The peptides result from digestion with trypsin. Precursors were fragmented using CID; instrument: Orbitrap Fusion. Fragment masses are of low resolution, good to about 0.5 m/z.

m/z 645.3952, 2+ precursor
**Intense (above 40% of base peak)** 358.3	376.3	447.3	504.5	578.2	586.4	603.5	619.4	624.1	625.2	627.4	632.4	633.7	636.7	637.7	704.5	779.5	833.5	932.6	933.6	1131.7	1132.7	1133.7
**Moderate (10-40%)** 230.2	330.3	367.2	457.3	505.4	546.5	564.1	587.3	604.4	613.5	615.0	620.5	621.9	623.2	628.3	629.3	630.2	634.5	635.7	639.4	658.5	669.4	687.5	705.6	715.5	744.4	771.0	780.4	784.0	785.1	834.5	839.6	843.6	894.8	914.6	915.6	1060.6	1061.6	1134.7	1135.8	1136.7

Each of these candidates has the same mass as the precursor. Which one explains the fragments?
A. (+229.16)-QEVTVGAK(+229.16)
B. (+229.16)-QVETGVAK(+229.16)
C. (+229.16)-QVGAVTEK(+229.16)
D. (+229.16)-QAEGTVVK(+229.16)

The peptide is (+229.16)-QVETGVAK(+229.16) (B). Matches among the b and y ions: 11 for A, 14 for B, 9 for C and 6 for D.

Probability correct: 99%
Interpreted peaks:
330.3,a(1)
358.3,b(1)
376.3,y(1)
447.3,y(2)
457.3,b(2)
546.5,y(3)
586.4,b(3)
587.3,b(3) iso1
603.5,y(4)
604.4,y(4) iso1
636.7,parent-H2O++
669.4,b(4)-H2O
687.5,b(4)
704.5,y(5)
705.6,y(5) iso1
744.4,b(5)
833.5,y(6)
834.5,y(6) iso1
843.6,b(6)
914.6,b(7)
932.6,y(7)
933.6,y(7) iso1